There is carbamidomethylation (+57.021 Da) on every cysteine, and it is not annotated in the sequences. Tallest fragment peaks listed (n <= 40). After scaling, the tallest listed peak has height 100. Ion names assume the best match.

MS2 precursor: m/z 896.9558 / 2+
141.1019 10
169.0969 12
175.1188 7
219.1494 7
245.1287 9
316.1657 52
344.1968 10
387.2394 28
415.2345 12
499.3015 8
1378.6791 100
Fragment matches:
  175.1188 y_1 +R
  499.3015 y_4 +PQV
  1378.6791 y_12
  169.0969 b_2 +AP
  316.1657 b_3 +F
  415.2345 b_4 +V
  141.1019 a_2
  387.2394 a_4
  245.1287 int. PF
  344.1968 int. PFV
Ranked matches:
1) APFVPSSFCSLTPQVR 90%
PTMs: only the fixed ones
Elemental formula: C81H125N21O23S
Error: -0.4 ppm
Explained intensity: 97%
Bond coverage: 5 of 15
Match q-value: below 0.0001
From protein: TonB-dependent receptor (CCNA_02895, A0A0H3CBQ7)

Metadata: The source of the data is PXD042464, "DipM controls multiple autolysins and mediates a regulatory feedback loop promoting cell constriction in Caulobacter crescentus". The sample is from Caulobacter vibrioides. Experimental condition: strain: NA1000 derivative; material: cells; extract: anti-FLAG co-immunoprecipitation after formaldehyde crosslinking. Digested with trypsin. The instrument in this experiment was Q Exactive Plus; ions were fragmented by HCD.